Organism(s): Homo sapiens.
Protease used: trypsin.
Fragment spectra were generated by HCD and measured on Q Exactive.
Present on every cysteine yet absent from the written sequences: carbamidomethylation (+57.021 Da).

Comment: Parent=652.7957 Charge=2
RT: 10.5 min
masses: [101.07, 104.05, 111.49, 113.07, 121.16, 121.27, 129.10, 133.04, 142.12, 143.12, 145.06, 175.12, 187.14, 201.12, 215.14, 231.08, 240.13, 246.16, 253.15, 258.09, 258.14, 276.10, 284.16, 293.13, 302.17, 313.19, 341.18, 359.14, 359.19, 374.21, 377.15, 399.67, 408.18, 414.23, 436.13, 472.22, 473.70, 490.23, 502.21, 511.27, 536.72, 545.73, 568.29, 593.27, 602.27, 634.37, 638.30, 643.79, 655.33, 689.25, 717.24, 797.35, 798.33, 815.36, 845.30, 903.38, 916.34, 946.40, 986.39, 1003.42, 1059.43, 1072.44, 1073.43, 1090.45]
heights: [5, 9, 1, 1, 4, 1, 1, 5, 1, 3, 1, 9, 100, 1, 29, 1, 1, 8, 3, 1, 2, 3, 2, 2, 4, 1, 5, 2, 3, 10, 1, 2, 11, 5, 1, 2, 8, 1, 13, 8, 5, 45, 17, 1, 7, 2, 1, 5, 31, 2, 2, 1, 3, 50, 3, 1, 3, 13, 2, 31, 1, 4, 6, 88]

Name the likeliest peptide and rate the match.
1. TLSGMCSGHQAR, probability 99%

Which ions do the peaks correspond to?
Imm-Q 101.07 | Imm-M 104.05 | Imm-C(cam) 133.04 | int. SG 145.06 | y1 175.12 | a2 187.14 | int. LS 201.12 | b2 215.14 | int. LSG-18 240.13 | y2 246.16 | int. SGM-18 258.09 | int. LSG 258.14 | int. SGM 276.10 | b3-18 284.16 | b3 302.17 | b4-18 341.18 | b4 359.19 | y3 374.21 | y7-17^2+ 399.67 | y7^2+ 408.18 | int. SGMC 436.13 | b5-18 472.22 | y8^2+ 473.70 | b5 490.23 | y9^2+ 502.21 | y4 511.27 | y10-18^2+ 536.72 | y10^2+ 545.73 | y5 568.29 | y11-18^2+ 593.27 | y11^2+ 602.27 | y6-17 638.30 | parent-18^2+ 643.79 | y6 655.33 | y7-18 797.35 | y7-17 798.33 | y7 815.36 | y8 946.40 | y9-17 986.39 | y9 1003.42 | b10 1059.43 | y10-18 1072.44 | y10-17 1073.43 | y10 1090.45